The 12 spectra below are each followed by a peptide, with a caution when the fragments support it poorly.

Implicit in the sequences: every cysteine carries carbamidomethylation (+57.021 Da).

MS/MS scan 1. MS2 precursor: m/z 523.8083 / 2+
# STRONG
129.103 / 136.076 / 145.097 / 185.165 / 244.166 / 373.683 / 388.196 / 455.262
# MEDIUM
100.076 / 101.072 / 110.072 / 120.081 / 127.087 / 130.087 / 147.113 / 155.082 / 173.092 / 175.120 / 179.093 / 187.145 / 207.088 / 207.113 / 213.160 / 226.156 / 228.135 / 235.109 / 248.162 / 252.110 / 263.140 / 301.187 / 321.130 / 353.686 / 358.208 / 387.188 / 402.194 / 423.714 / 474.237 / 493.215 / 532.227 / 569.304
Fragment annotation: 147.113 = y1 +K, 248.162 = y2 +T, 213.160 = b2 +VL, 129.103 = y1-H2O, 130.087 = y1-NH3, 358.208 = y7-H2O(2+), 185.165 = a2
Best candidate: VLTTVGDITK [very likely, 90%]

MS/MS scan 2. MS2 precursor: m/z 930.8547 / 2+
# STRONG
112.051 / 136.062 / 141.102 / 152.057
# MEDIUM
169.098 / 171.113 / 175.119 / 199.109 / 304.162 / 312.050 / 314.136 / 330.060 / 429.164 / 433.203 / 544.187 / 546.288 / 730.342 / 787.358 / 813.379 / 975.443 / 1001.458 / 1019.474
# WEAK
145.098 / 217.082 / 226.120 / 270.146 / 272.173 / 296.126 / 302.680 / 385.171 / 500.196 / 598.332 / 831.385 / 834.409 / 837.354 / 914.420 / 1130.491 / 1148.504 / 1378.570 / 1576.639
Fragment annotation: 175.119 = y1 +R, 304.162 = y2 +E, 433.203 = y3 +E, 546.288 = y4 +I, 169.098 = b2 +AP, 270.146 = b3 +T, 385.171 = b4 +D, 500.196 = b5 +D, 730.342 = y6-H3PO4, 831.385 = y7-H3PO4, 1019.474 = y9-H3PO4, 1148.504 = y10-H3PO4, 1378.570 = y12-H3PO4, 141.102 = a2, 296.126 = int PTD-H2O, 314.136 = int PTD, 429.164 = int PTDD, 544.187 = int PTDDD
Best candidate: APTDDDESTTS(+79.97)DIEER [likely, 80%] / APTDDDESTT(+79.97)SDIEER [long shot, 10%]
Same sequence; the site is what is uncertain.

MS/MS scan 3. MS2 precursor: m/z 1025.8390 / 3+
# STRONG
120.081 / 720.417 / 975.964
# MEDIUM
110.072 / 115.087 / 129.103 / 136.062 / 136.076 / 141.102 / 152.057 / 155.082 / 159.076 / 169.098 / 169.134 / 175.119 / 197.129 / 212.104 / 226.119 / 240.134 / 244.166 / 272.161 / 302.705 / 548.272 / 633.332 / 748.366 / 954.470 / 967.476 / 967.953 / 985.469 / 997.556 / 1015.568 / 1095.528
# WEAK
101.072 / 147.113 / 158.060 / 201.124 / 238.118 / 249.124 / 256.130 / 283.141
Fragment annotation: 175.119 = y1 +R, 720.417 = y6, 1095.528 = y9 +PPT(+79.97), 548.272 = y9(2+), 159.076 = b2 +SA, 272.161 = b3 +I, 997.556 = y9-H3PO4, 244.166 = a3, 226.119 = int AGP, 238.118 = int PSA-H2O, 240.134 = int PAA, 256.130 = int PSA, 283.141 = int NPA, 110.072 = H immonium, 120.081 = F immonium
Best candidate: SAIFTNPAAPVMPSAGPAAGATPPT(+79.97)PPTHIR [toss-up, 55%]

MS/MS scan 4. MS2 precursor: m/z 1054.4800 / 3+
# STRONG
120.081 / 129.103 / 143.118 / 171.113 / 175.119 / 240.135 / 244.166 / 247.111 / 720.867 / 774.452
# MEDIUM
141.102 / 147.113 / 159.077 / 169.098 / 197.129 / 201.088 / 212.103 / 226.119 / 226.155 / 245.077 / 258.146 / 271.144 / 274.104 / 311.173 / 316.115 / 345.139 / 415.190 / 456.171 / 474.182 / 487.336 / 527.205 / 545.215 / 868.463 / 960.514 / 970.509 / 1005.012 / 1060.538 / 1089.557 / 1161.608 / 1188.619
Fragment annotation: 175.119 = y1 +R, 487.336 = y4 +AIK, 774.452 = y7 +SAE, 960.514 = y9 +AD, 1089.557 = y10 +E, 1188.619 = y11 +V, 171.113 = b2 +VA, 258.146 = b3 +S, 970.509 = y18-H3PO4(2+), 240.135 = b3-H2O, 311.173 = b4-H2O, 143.118 = a2, 274.104 = int SAD, 316.115 = int ADE, 345.139 = int ASAD
Best candidate: VASADEAALES(+79.97)PTES(+79.97)VKQVEADSAEAIKR [toss-up, 55%] / VASADEAALES(+79.97)PT(+79.97)ESVKQVEADSAEAIKR [long shot, 30%]
Same sequence; the site is what is uncertain.

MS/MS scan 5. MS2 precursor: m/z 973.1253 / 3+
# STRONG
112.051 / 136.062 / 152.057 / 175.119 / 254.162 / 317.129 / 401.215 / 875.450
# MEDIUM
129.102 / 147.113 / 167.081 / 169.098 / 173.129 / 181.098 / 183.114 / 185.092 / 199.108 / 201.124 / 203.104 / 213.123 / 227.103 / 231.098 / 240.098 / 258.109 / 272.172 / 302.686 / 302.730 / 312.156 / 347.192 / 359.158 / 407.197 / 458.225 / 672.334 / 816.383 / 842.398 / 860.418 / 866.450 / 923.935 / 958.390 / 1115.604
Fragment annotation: 175.119 = y1 +R, 401.215 = y3 +PE, 958.390 = y8, 201.124 = b2 +VT, 458.225 = b4 +EQ, 672.334 = y6-H3PO4, 860.418 = y8-H3PO4, 183.114 = b2-H2O, 312.156 = b3-H2O, 173.129 = a2, 359.158 = int TEQ
Best candidate: VTEQPTVTTGPETTTTTTLSTSTT(+79.97)PER [long shot, 30%] / VTEQPTVTTGPETTTTTTLSTS(+79.97)TTPER [long shot, 15%] / VTEQPTVTTGPETTTTTTLSTST(+79.97)TPER [long shot, 10%]
Same sequence; the site is what is uncertain.

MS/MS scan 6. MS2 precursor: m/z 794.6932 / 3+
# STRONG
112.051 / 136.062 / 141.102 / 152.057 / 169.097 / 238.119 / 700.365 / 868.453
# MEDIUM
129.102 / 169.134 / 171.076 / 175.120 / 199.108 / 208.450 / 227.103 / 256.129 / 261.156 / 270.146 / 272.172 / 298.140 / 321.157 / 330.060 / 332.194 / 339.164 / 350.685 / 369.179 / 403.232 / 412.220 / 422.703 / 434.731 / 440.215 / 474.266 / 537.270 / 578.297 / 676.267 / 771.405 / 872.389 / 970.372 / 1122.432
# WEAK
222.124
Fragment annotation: 261.156 = y3 +GGK, 332.194 = y4 +A, 403.232 = y5 +A, 474.266 = y6 +A, 700.365 = y8 +PE, 350.685 = y8(2+), 771.405 = y9 +A, 868.453 = y10 +P, 434.731 = y10(2+), 970.372 = b8, 129.102 = y1-H2O, 412.220 = b4-H3PO4, 676.267 = b6-H3PO4, 872.389 = b8-H3PO4, 238.119 = int PAS-H2O, 256.129 = int PAS, 270.146 = int TPA, 298.140 = int APE, 369.179 = int APEA, 440.215 = int PEAAA, 537.270 = int PAPEAA
Best candidate: KAET(+79.97)PS(+79.97)PVSTPASTPAPEAAAGGK [very likely, 85%]

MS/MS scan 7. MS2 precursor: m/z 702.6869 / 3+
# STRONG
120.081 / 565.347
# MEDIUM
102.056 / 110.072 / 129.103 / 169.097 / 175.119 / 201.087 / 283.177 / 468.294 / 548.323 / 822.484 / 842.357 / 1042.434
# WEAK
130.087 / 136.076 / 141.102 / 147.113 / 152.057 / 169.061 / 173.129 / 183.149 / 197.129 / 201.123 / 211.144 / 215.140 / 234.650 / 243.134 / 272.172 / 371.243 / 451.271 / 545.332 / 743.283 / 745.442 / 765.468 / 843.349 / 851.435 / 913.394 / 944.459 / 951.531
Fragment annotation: 175.119 = y1 +R, 371.243 = y3 +PV, 468.294 = y4 +P, 234.650 = y4(2+), 565.347 = y5 +P, 283.177 = y5(2+), 765.468 = y7 +SL, 822.484 = y8 +G, 951.531 = y9 +E, 743.283 = b6, 842.357 = b7 +V, 913.394 = b8 +A, 1042.434 = b9 +E, 451.271 = y4-NH3, 548.323 = y5-NH3, 944.459 = b9-H3PO4, 173.129 = int SL-CO, 183.149 = int LP-CO, 197.129 = int PV, 201.087 = int AE, 201.123 = int SL, 211.144 = int LP, 215.140 = int EL-CO, 243.134 = int EL, 102.056 = E immonium, 120.081 = F immonium
Best candidate: RTS(+79.97)NGFVAELEGSLPPPVR [toss-up, 60%] / RT(+79.97)SNGFVAELEGSLPPPVR [long shot, 35%]
Same sequence; the site is what is uncertain.

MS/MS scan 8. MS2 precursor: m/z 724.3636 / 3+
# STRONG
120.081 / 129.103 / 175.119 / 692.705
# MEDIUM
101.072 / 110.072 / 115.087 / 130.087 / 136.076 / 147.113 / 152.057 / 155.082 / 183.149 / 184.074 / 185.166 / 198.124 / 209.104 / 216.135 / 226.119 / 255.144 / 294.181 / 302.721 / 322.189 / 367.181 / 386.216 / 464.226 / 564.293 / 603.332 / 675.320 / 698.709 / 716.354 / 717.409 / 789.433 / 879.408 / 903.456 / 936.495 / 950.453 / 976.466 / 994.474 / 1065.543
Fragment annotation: 175.119 = y1 +R, 386.216 = y3 +PN, 675.320 = y6-H3PO4, 879.408 = y8-H3PO4, 976.466 = y9-H3PO4, 120.081 = F immonium, 136.076 = Y immonium
Best candidate: KASVGGSAIAAALPGFGYS(+79.97)PNR [toss-up, 55%]

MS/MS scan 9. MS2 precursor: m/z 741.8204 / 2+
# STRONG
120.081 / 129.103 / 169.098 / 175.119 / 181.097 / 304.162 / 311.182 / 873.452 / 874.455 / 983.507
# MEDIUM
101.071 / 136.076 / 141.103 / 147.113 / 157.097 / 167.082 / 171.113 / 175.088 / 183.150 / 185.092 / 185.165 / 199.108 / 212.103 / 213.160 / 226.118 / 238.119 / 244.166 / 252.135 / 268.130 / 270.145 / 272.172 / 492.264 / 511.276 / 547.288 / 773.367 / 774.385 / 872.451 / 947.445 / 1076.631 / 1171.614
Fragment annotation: 175.119 = y1 +R, 511.276 = y4 +QHA, 773.367 = y6 +FD, 983.507 = y8 +PI, 492.264 = y8(2+), 101.071 = Q immonium, 120.081 = F immonium
Best candidate: S(+79.97)GSSTPIFDQHAR [toss-up, 40%] / SGSST(+79.97)PIFDQHAR [long shot, 30%] / SGS(+79.97)STPIFDQHAR [long shot, 10%] / SGSS(+79.97)TPIFDQHAR [long shot, 10%]
Same sequence; the site is what is uncertain.

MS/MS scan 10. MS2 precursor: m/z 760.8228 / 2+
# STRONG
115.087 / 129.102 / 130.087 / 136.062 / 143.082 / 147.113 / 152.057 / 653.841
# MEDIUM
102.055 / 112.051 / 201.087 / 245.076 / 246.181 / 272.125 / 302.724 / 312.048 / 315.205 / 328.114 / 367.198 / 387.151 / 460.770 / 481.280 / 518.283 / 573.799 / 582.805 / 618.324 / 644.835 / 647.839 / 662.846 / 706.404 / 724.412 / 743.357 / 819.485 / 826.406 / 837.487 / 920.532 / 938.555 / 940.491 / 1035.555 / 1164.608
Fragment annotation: 147.113 = y1 +K, 246.181 = y2 +V, 143.082 = b2 +AA, 272.125 = b3 +E, 387.151 = b4 +D, 129.102 = y1-H2O, 130.087 = y1-NH3, 315.205 = y3-H3PO4, 826.406 = b8-H3PO4, 115.087 = a2, 102.055 = E immonium
Best candidate: AAEDTIS(+79.97)RPSS(+79.97)VK [long shot, 35%] / AAEDTIS(+79.97)RPS(+79.97)SVK [long shot, 35%] / AAEDT(+79.97)ISRPSS(+79.97)VK [long shot, 15%] / AAEDT(+79.97)ISRPS(+79.97)SVK [long shot, 10%]
Same sequence; the site is what is uncertain.

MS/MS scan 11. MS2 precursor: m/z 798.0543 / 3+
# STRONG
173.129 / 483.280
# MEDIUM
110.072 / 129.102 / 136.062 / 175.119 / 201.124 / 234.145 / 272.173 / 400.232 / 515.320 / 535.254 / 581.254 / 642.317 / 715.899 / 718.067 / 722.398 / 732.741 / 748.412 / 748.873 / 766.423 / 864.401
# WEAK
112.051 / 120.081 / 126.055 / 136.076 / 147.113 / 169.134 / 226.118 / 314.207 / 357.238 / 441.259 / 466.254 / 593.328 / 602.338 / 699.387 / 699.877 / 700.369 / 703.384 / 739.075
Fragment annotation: 175.119 = y1 +R, 400.232 = y3 +PQ, 864.401 = y7, 581.254 = b4, 766.423 = y7-H3PO4, 483.280 = b4-H3PO4, 535.254 = b9-H2O(2+), 602.338 = b11-H3PO4(2+), 642.317 = b11-H2O(2+), 715.899 = b13-H3PO4(2+), 173.129 = int SL-CO, 201.124 = int SL, 226.118 = int PQ, 314.207 = int LTV
Best candidate: SRRT(+79.97)PPPQSLTVQPVTS(+79.97)PQR [toss-up, 55%] / S(+79.97)RRTPPPQSLTVQPVTS(+79.97)PQR [long shot, 20%] / SRRT(+79.97)PPPQSLTVQPVT(+79.97)SPQR [long shot, 5%]
Same sequence; the site is what is uncertain.

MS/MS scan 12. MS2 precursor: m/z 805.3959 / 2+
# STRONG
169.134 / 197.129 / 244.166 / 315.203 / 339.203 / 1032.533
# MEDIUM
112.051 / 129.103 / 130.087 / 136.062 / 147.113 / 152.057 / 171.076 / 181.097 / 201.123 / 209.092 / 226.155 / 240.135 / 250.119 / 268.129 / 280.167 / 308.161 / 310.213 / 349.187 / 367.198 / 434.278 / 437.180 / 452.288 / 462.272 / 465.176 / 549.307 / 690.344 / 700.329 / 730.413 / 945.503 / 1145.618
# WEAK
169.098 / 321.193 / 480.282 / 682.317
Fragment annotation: 147.113 = y1 +K, 244.166 = y2 +P, 315.203 = y3 +A, 730.413 = y8, 945.503 = y10 +SQ, 1032.533 = y11 +S, 1145.618 = y12 +I, 465.176 = b4, 129.103 = y1-H2O, 130.087 = y1-NH3, 226.155 = y2-H2O, 171.076 = b2-H3PO4, 268.129 = b3-H3PO4, 367.198 = b4-H3PO4, 480.282 = b5-H3PO4, 437.180 = a4, 310.213 = int PVI
Best candidate: ST(+79.97)PVISSQGSGTIAPK [likely, 75%] / S(+79.97)TPVISSQGSGTIAPK [long shot, 25%]
Same sequence; the site is what is uncertain.

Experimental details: This sample is of Neurospora crassa origin. Digestion: trypsin. Run on Q Exactive.